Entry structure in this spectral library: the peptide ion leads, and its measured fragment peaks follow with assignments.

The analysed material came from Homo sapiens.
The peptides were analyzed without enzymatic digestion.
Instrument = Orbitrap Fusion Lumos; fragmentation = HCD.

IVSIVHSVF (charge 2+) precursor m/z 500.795
110.071 [0.08] <H immonium>
113.060 [0.03]
120.057 [0.04]
120.081 [0.09] <F immonium>
133.086 [0.03]
136.076 [0.04]
159.113 [0.05] <VS-CO internal>
166.086 [0.10] <y1>
171.113 [0.02]
173.128 [0.02] <SI-CO internal>
178.219 [0.02]
185.165 [1.00] <a2>
185.175 [0.02]
187.108 [0.05] <VS internal>
201.123 [0.02] <SI internal>
213.160 [0.29] <b2>
216.123 [0.05]
225.098 [0.07] <HS internal>
237.134 [0.07] <VH internal>
282.182 [0.04] <b3-H2O>
300.192 [0.05] <b3>
306.127 [0.02]
306.156 [0.04] <VHS-H2O internal>
307.130 [0.03]
324.167 [0.08] <VHS internal>
328.149 [0.03]
329.156 [0.02]
340.638 [0.09]
350.219 [0.02] <IVH internal>
397.181 [0.02]
405.225 [0.03]
409.256 [0.06]
437.251 [0.23] <SIVH internal>
450.768 [0.03]
471.236 [0.08] <y4-H2O>
489.246 [0.27] <y4>
496.289 [0.05]
506.272 [0.11]
518.308 [0.02]
524.283 [0.24]
536.319 [0.04]
570.305 [0.03] <y5-H2O>
585.373 [0.05]
587.331 [0.03]
588.314 [0.11] <y5>
595.354 [0.06]
605.341 [0.34]
623.351 [0.17]
700.299 [0.02]
700.411 [0.02]
701.407 [0.05]
704.410 [0.06]
718.427 [0.03] <b7-H2O>
722.420 [0.04]
732.442 [0.02]
736.442 [0.02] <b7>
770.420 [0.08] <y7-H2O>
788.431 [0.51] <y7>
788.516 [0.02]
803.477 [0.02]
817.493 [0.03] <b8-H2O>
859.365 [0.04]
869.482 [0.02] <y8-H2O>
887.501 [0.12] <y8>
Certainty: 99%

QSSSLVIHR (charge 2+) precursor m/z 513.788
110.071 [0.24] <H immonium>
115.086 [0.11]
116.071 [0.13]
127.087 [0.13]
129.066 [0.12]
129.102 [0.54]
132.102 [0.14]
143.081 [0.10]
155.081 [0.12]
161.092 [0.17]
171.077 [0.24]
173.092 [0.11]
175.119 [0.27] <y1>
178.215 [0.15]
181.097 [0.28]
187.108 [0.35]
189.087 [0.16]
198.088 [0.14] <b2-H2O>
215.139 [0.16]
216.098 [0.16] <b2>
225.098 [0.18]
233.149 [0.19]
245.096 [0.24]
263.139 [0.11]
271.165 [0.11]
312.178 [0.18] <y2>
355.124 [0.12]
389.252 [0.12]
397.680 [0.11]
398.218 [0.11]
406.242 [0.11] <y7^2+>
425.201 [0.11]
425.262 [0.68] <y3>
439.724 [0.14]
440.224 [0.14]
447.751 [0.23]
449.243 [0.36]
449.709 [0.11]
468.211 [0.11]
472.237 [0.10]
481.243 [0.58]
482.201 [0.16]
495.778 [0.12]
504.237 [0.14]
504.740 [0.21]
504.784 [1.00] <p-H2O^2+>
524.330 [0.69] <y4>
536.286 [0.12]
623.318 [0.20]
630.357 [0.11]
637.413 [0.23] <y5>
694.354 [0.19]
717.390 [0.24]
724.446 [0.15] <y6>
751.458 [0.14]
781.385 [0.32]
794.343 [0.27]
811.479 [0.42] <y7>
812.472 [0.22]
814.443 [0.12]
838.406 [0.10]
838.490 [0.21]
878.442 [0.27]
898.512 [0.19] <y8>
Certainty: 99%

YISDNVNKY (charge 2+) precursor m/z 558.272
129.102 [0.14]
136.076 [0.71] <Y immonium>
165.055 [0.03]
182.081 [0.09] <y1>
201.123 [0.02] <IS internal>
209.092 [0.01]
214.118 [0.02] <NV internal>
226.118 [0.08]
240.097 [0.01]
240.134 [0.01]
242.150 [0.01]
243.145 [0.11] <NK internal>
249.160 [1.00] <a2>
269.113 [0.05]
277.155 [0.16] <b2>
279.097 [0.01]
310.176 [0.08] <y2>
317.109 [0.06] <SDN internal>
328.162 [0.01] <NVN internal>
329.146 [0.01] <DNV internal>
331.234 [0.02]
362.198 [0.02]
364.187 [0.02] <b3>
376.196 [0.08]
388.183 [0.05]
407.191 [0.02] <y3-NH3>
411.715 [0.07]
416.177 [0.09] <SDNV internal>
424.219 [0.12] <y3>
468.173 [0.01]
468.256 [0.02]
496.168 [0.01]
513.194 [0.03]
523.288 [0.03] <y4>
530.221 [0.06]
538.301 [0.02]
579.325 [0.02]
593.256 [0.01] <b5>
595.325 [0.02]
614.786 [0.01]
620.307 [0.02] <y5-NH3>
623.295 [0.02]
623.792 [0.03]
637.331 [0.09] <y5>
640.305 [0.01]
641.288 [0.04]
658.316 [0.02]
688.844 [0.01]
689.341 [0.03]
689.840 [0.03]
692.325 [0.01] <b6>
734.313 [0.02]
751.382 [0.02]
752.360 [0.05] <y6>
783.401 [0.01]
804.350 [0.03]
819.393 [0.02]
821.378 [0.04] <y7-H2O>
822.362 [0.11] <y7-NH3>
839.389 [0.78] <y7>
847.398 [0.06]
917.431 [0.01] <b8-NH3>
934.435 [0.03]
952.474 [0.10] <y8>
Certainty: 99%

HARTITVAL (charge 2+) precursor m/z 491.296
110.071 [0.19] <H immonium>
120.081 [0.05]
129.102 [0.18]
130.086 [0.09]
132.102 [0.43] <y1>
136.076 [0.12]
157.097 [0.05]
157.134 [0.07]
166.053 [0.04]
171.113 [0.07] <VA internal>
173.129 [0.11] <TV-CO internal>
175.108 [0.14]
182.081 [0.08]
201.123 [0.16] <TV internal>
203.103 [0.09]
203.139 [0.59] <y2>
209.104 [0.05] <b2>
219.134 [0.07]
229.118 [0.05]
240.134 [0.11]
243.134 [0.06]
258.145 [0.05]
276.174 [0.09]
290.172 [0.06] <b5^2+>
300.118 [0.05]
310.176 [0.13]
318.129 [0.08]
318.683 [0.07]
326.698 [0.09]
331.690 [0.29] <b6-H2O^2+>
340.695 [0.75] <b6^2+>
354.219 [0.07]
367.228 [0.09]
368.217 [0.16]
376.233 [0.38]
381.225 [0.40] <b7-H2O^2+>
382.217 [0.05]
390.230 [0.98] <b7^2+>
411.752 [0.11]
416.744 [0.07] <b8-H2O^2+>
425.749 [0.86] <b8^2+>
439.219 [0.08]
459.283 [0.14]
460.741 [0.04]
551.342 [0.05] <a5>
552.303 [0.09]
579.336 [0.12] <b5>
636.354 [0.10]
652.388 [0.05] <a6>
662.374 [0.42] <b6-H2O>
665.387 [0.07]
680.384 [0.69] <b6>
707.432 [0.06]
713.431 [0.07]
735.428 [0.16]
751.459 [0.49] <a7>
761.442 [0.04] <b7-H2O>
773.489 [0.09] <y7>
779.453 [1.00] <b7>
822.495 [0.16] <a8>
844.526 [0.22] <y8>
850.490 [0.59] <b8>
868.499 [0.06]
881.462 [0.06]
Certainty: 99%

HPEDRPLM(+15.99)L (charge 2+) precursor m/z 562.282
110.071 [0.77] <H immonium>
110.076 [0.04]
118.086 [0.04]
120.081 [0.13]
129.102 [0.31]
132.102 [0.04] <y1>
136.076 [0.17]
138.066 [0.05]
158.093 [0.04]
159.113 [0.05]
165.055 [0.05]
166.053 [0.11]
173.129 [0.08]
182.081 [0.14]
187.108 [0.06]
187.144 [0.06]
199.108 [0.04] <PE-CO internal>
201.123 [0.08]
205.118 [0.25]
215.140 [0.08] <y2-CH4SO>
217.081 [0.05]
226.119 [0.03]
227.103 [0.04] <PE internal>
235.119 [0.33] <b2>
263.106 [0.04]
279.138 [0.05] <y2>
346.151 [0.06] <b3-H2O>
365.155 [0.04]
371.211 [0.06]
428.205 [0.15]
436.175 [0.05]
437.211 [0.04]
457.192 [0.04]
457.694 [0.19]
461.753 [0.32] <y8-CH4SO^2+>
465.204 [0.04]
470.702 [0.07]
479.708 [0.05]
493.752 [0.52] <y8^2+>
495.749 [0.04]
496.735 [0.11] <b8^2+>
502.755 [0.04]
505.740 [0.10]
521.277 [0.62]
530.283 [0.59] <p-CH4SO^2+>
553.276 [0.83] <p-H2O^2+>
584.374 [0.05]
643.377 [0.09]
645.376 [0.06] <y5>
657.320 [0.05]
696.405 [0.06] <y6-CH4SO>
708.366 [0.05] <PEDRPL internal>
741.413 [0.04]
756.461 [0.05]
757.464 [0.05]
760.405 [0.14] <y6>
791.404 [0.04]
809.423 [0.04]
825.442 [0.13] <y7-CH4SO>
830.404 [0.07]
873.414 [0.04]
889.447 [0.31] <y7>
922.499 [0.64] <y8-CH4SO>
986.497 [1.00] <y8>
Certainty: 99%

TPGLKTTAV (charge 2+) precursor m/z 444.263
118.086 [0.29] <y1>
127.087 [0.03] <PG-CO internal>
129.102 [0.12]
143.118 [0.04]
145.097 [0.03] <TA-CO internal>
153.102 [0.03]
155.082 [0.09] <PG internal>
171.113 [0.33] <a2>
173.092 [0.04] <TA internal>
189.123 [0.17] <y2>
199.108 [0.18] <b2>
256.129 [0.08] <b3>
268.166 [0.06] <PGL internal>
290.677 [0.03] <b6-H2O^2+>
299.208 [0.03] <GLK internal>
312.197 [0.03]
313.187 [0.03]
317.190 [0.06]
321.203 [0.17]
326.195 [0.13]
335.200 [0.08]
341.220 [0.04] <a4>
344.205 [0.03]
354.706 [0.03]
359.028 [0.08]
362.721 [0.06]
367.714 [0.03]
369.213 [0.05] <b4>
370.737 [0.07]
371.726 [0.10]
376.718 [0.07] <b8-H2O^2+>
384.735 [0.05] <y8-H2O^2+>
385.723 [0.03] <b8^2+>
393.740 [1.00] <y8^2+>
396.260 [0.10] <PGLK internal>
400.255 [0.07] <GLKT internal>
402.234 [0.04] <KTTA internal>
435.258 [0.04] <p-H2O^2+>
461.287 [0.04]
479.298 [0.03] <b5-H2O>
483.292 [0.04]
497.309 [0.08] <b5>
501.304 [0.06] <y5-H2O>
519.315 [0.11] <y5>
536.319 [0.03]
544.349 [0.03]
554.330 [0.07]
562.335 [0.05]
568.346 [0.03]
572.341 [0.13]
580.346 [0.07] <b6-H2O>
598.357 [0.08] <b6>
632.398 [0.08] <y6>
651.383 [0.06]
663.386 [0.03]
669.393 [0.21]
671.410 [0.05] <y7-H2O>
681.393 [0.07] <b7-H2O>
689.419 [0.45] <y7>
699.404 [0.08] <b7>
726.415 [0.03]
752.430 [0.11] <b8-H2O>
770.441 [0.21] <b8>
786.472 [0.15] <y8>
Certainty: 99%